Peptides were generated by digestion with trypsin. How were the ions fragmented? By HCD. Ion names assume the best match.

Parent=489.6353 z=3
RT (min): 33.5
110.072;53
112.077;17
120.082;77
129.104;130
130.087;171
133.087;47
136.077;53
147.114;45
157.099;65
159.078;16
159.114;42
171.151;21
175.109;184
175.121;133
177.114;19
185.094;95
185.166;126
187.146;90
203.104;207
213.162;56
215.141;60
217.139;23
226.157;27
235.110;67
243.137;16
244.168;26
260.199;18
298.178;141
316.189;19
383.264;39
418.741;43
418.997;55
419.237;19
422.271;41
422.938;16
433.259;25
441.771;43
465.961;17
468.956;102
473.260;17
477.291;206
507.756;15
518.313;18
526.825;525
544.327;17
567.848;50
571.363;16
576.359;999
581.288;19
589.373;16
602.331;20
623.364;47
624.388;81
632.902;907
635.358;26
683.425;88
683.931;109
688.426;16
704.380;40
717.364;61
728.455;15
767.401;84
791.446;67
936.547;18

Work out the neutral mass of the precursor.
Applying (m/z − 1.00728) × 3 yields 1465.884 Da.

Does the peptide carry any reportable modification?
No, nothing to report.

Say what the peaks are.
imm H (110.07), a2 (175.11), y1 (175.12), b2-18 (185.09), int(IV-28) (185.17), int(TI-28) (187.15), b2 (203.10), int(IV) (213.16), int(TI) (215.14), b3-18 (298.18), b3 (316.19), y11(3+) (422.27), y7-17(2+) (433.26), y7(2+) (441.77), y8(2+) (477.29), y9-17(2+) (518.31), y9(2+) (526.83), y10-17(2+) (567.85), y5-18 (571.36), y10(2+) (576.36), y5 (589.37), y11-17(2+) (624.39), y11(2+) (632.90), y12(2+) (683.43), y12(2+) M+1 (683.93), y6-17 (728.46), y8-17 (936.55)

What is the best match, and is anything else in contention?
TTIVVAHRLSTIR, 99%